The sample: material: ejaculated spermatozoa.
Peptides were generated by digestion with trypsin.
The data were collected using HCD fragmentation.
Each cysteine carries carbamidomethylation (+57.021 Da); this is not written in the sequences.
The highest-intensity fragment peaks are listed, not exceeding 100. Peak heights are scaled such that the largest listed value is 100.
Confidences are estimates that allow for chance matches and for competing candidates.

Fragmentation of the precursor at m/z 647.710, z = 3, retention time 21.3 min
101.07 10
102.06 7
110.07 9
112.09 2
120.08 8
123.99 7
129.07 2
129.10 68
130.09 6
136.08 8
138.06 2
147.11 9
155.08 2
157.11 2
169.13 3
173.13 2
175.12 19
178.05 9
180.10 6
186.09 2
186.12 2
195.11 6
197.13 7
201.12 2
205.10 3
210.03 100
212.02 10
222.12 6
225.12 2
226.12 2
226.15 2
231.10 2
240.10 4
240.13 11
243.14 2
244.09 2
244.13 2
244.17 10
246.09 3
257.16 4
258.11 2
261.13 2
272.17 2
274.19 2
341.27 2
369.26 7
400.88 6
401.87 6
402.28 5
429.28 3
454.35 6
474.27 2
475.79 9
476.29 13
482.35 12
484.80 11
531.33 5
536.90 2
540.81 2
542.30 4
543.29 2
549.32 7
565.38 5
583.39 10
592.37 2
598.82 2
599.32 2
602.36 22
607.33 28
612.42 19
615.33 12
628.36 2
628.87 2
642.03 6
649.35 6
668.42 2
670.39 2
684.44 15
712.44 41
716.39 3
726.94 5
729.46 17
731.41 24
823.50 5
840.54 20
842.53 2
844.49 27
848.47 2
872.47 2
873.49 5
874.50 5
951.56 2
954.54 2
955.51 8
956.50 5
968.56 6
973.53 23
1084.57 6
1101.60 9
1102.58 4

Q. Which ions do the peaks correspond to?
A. {"101.07": "immonium Q", "102.06": "immonium E", "112.09": "immonium R-NH3", "120.08": "b2-NH3²⁺", "129.10": "y1-H2O", "130.09": "y1-NH3", "147.11": "y1", "257.16": "y4-H2O²⁺", "341.27": "a3", "369.26": "b3", "402.28": "y3", "454.35": "a4", "475.79": "b8-H2O²⁺", "482.35": "b4", "484.80": "b8²⁺", "531.33": "y4", "540.81": "b9-NH3²⁺", "542.30": "y9-H2O²⁺", "549.32": "b9²⁺", "565.38": "b5-H2O", "583.39": "b5", "602.36": "y5", "642.03": "precursor-NH3³⁺", "670.39": "b11²⁺", "684.44": "a6", "712.44": "b6", "731.41": "y6", "823.50": "b7-NH3", "840.54": "b7", "844.49": "y7", "848.47": "b14²⁺", "951.56": "b8-NH3", "956.50": "y8-NH3", "973.53": "y8", "1084.57": "y9-NH3", "1101.60": "y9"}

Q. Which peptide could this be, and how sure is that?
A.
- RVILTEKQELEAERVK: almost certain

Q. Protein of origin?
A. Dynein axonemal heavy chain 8 (DNAH8, Q96JB1), residues 3595 to 3610.

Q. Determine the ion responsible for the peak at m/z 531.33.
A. The peak at m/z 531.33 is assigned to y4, which represents the last 4 residues (ERVK), charge 1+.

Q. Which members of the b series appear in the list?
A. b3, b4, b5, b6, b7, b8, b9, b11 and b14.